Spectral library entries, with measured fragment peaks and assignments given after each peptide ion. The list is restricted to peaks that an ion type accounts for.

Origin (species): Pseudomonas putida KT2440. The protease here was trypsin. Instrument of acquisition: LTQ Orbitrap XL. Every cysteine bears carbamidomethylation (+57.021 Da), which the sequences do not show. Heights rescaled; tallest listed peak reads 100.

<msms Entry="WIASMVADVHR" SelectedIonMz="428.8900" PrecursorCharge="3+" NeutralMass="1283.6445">
<MZ>104.05 110.07 159.08 159.09 175.12 272.18 312.18 411.25 526.27 597.31 696.38 827.42</MZ>
<ab>44 8 8 59 39 62 15 33 40 100 48 4</ab>
<label>"Imm-M" "Imm-H" "internal-AS" "Imm-W" "y(1)" "a(2)" "y(2)" "y(3)" "y(4)" "y(5)" "y(6)" "y(7)"</label>
</msms>
Confidence: 99%

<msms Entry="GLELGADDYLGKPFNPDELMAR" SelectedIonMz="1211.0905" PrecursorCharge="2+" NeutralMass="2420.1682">
<MZ>175.12 300.16 619.32 831.41 883.43 934.42 945.44 1047.50 1061.52 1189.56 1202.08 1202.57 1232.62 1317.66 1374.68 1487.76 1650.83 2008.92</MZ>
<ab>4 8 12 12 2 5 2 3 7 100 2 4 6 5 30 9 4 2</ab>
<label>"y(1)" "b(3)" "y(5)" "y(7)" "y(15)^2" "b(9)" "y(8)" "b(10)" "y(19)^2" "y(10)" "precursor-H2O^2" "precursor-NH3^2" "b(12)" "y(11)" "y(12)" "y(13)" "y(14)" "y(18)"</label>
</msms>
Confidence: 99%